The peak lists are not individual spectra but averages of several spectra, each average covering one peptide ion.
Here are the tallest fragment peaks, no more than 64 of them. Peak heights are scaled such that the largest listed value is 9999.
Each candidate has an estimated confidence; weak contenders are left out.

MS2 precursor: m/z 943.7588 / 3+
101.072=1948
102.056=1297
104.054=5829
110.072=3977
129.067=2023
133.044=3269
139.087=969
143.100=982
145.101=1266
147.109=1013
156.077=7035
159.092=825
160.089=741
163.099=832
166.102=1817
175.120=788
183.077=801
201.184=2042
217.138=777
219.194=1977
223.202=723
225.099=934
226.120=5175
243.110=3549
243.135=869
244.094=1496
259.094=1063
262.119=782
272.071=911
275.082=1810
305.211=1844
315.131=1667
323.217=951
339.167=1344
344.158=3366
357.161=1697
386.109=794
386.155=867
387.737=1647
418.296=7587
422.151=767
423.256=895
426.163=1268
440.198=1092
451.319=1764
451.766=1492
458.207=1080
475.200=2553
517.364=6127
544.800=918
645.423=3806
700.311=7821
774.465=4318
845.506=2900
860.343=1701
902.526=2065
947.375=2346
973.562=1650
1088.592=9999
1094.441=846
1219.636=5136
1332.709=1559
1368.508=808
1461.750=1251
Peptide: (itraq8)-LVQEAGADMIEC(cam)NFSC(cam)PQMTSH (confident)
Chemical formula: C110[13C]7H185N32[15N]O40S4
Theoretical neutral mass: 2828.2545 Da
Bonds covered: 19 of 21
Protein: NAD-dependent dihydropyrimidine dehydrogenase subunit PreA (preA, P25889)
Stretches of unproven order: C12-N13, P17-Q18
Fragment assignments: imm. Q at 101.072 | imm. E at 102.056 | imm. M at 104.054 | imm. H at 110.072 | internal AG at 129.067 | imm. C(cam) at 133.044 | y1 at 156.077 | y2-H2O at 225.099 | internal PQ at 226.120 | y2 at 243.110 | internal IE at 243.135 | internal GAD at 244.094 | internal NF at 262.119 | internal C(cam)N at 275.082 | whole tag at 305.211 | internal AGAD at 315.131 | y3 at 344.158 | internal PQM at 357.161 | internal C(cam)PQ at 386.155 | b1 at 418.296 | y7-NH3++ at 422.151 | internal PQMT at 458.207 | y4 at 475.200 | b2 at 517.364 | b3 at 645.423 | y6 at 700.311 | b4 at 774.465 | b5 at 845.506 | y7 at 860.343 | b6 at 902.526 | y8 at 947.375 | b7 at 973.562 | b8 at 1088.592 | y9 at 1094.441 | b9 at 1219.636 | b10 at 1332.709 | y11 at 1368.508 | b11 at 1461.750

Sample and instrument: The sample analysed here came from Escherichia coli. Ion dissociation was performed by HCD.